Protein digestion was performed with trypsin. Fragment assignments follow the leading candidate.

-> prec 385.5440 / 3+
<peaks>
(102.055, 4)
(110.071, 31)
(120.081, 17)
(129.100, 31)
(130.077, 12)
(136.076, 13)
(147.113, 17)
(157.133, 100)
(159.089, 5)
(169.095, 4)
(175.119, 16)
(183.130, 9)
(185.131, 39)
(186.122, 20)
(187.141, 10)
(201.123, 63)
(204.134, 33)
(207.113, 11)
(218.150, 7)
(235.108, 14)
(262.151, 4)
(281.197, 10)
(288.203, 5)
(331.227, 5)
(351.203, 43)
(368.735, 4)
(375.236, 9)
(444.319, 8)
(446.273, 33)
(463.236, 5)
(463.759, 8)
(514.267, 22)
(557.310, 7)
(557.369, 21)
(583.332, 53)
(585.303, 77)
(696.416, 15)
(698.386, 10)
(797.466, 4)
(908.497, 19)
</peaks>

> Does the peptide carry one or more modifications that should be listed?
No reportable modification.

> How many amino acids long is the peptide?
The peptide has 10 residues.

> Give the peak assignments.
175.119: y1 +R | 262.151: y2 +S | 375.236: y3 +L | 446.273: y4 +A | 583.332: y5 +H | 696.416: y6 +L | 797.466: y7 +T | 463.759: y8²⁺ +E | 908.497: y8-H2O | 201.123: a2 | 102.055: immonium E | 110.071: immonium H

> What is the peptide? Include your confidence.
DIETLHALSR (prob. 99%)
Likely also present: ALAYFGK, charge 2, m/z 385.22; its peaks: 147.113: y1 | 204.134: y2 | 351.203: y3 | 514.267: y4 | 585.303: y5 | 698.386: y6